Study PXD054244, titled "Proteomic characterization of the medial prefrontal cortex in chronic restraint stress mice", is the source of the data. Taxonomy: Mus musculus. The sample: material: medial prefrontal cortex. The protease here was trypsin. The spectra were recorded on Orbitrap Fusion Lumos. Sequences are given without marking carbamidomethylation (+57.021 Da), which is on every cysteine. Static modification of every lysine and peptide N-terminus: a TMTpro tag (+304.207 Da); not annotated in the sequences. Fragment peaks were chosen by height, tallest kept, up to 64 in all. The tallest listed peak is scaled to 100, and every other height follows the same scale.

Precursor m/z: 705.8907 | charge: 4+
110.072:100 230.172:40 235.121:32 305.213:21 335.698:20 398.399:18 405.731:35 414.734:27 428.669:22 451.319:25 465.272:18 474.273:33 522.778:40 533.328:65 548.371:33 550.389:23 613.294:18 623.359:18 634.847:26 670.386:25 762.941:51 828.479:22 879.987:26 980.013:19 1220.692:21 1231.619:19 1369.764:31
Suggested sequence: IDHTGFSPHAAIYSTRPDVK, 90%
Calculated mass: 2819.5216 Da
Error: +4.3 ppm
Matched intensity: 59%
Source protein: Gamma-adducin (Add3, Q9QYB5)
Protein positions: 208-227
Species: Mus musculus
Order not shown by the fragments: I1-D2, T4-G5, F6-S7, P8-H9, A10-D18
Peak identities: 110.072 = immonium H; 235.121 = int(PH); 305.213 = tag ion; 335.698 = b(3)++; 405.731 = b(5)-H2O++; 414.734 = b(5)++; 451.319 = y(1); 522.778 = b(7)-H2O++; 533.328 = b(2); 550.389 = y(2); 670.386 = b(3); 762.941 = y(11)++; 879.987 = y(13)++